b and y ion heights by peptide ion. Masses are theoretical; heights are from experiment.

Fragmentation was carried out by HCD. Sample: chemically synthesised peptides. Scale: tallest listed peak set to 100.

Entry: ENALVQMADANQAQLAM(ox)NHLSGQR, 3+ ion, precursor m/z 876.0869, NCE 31
175.119 37 y1+
244.093 28 b2+
303.178 100 y2+
315.130 52 b3+
349.191 1 y6++
360.199 2 y3+
406.212 1 y7++
428.214 24 b4+
447.231 25 y4+
515.248 3 y9++
527.282 8 b5+
560.315 5 y5+
571.790 1 y10++
635.820 5 y11++
655.341 4 b6+
697.374 6 y6+
792.389 2 y14++
811.417 28 y7+
827.908 5 y15++
857.419 5 b8+
885.421 4 y16++
920.940 8 y17++
958.452 6 y8+
986.460 11 y18++
1029.489 9 y9+
1033.973 4 b19++
1043.483 1 b10+
1050.489 11 y19++
1100.023 13 y20++
1142.573 13 y10+
1156.565 7 y21++
1270.632 9 y11+
1341.669 4 y12+
1583.771 5 y14+
1840.872 1 y17+

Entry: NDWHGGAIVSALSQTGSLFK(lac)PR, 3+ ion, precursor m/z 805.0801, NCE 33
175.119 20 y1+
230.077 4 b2+
272.172 69 y2+
416.156 3 b3+
426.193 3 b8++
472.288 39 y3+
475.728 4 b9++
519.244 10 b10++
553.215 9 b4+
554.762 3 b11++
610.237 5 b5+
611.304 3 b12++
619.356 60 y4+
654.820 6 b13++
667.258 6 b6+
732.440 21 y5+
738.295 35 b7+
769.373 6 b15++
819.472 32 y6+
851.379 49 b8+
876.494 100 y7+
950.448 35 b9+
977.541 77 y8+
1037.480 13 b10+
1105.600 27 y9+
1108.517 40 b11+
1192.632 41 y10+
1221.601 17 b12+
1305.716 8 y11+
1308.633 6 b13+
1463.785 4 y13+

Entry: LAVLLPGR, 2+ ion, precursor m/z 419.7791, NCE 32
175.119 51 y1+
185.128 81 b2+
221.642 3 y4++
278.184 2 y5++
284.197 32 b3+
329.193 65 y3+
397.281 11 b4+
442.277 79 y4+
510.365 2 b5+
555.361 100 y5+
654.430 85 y6+
725.467 34 y7+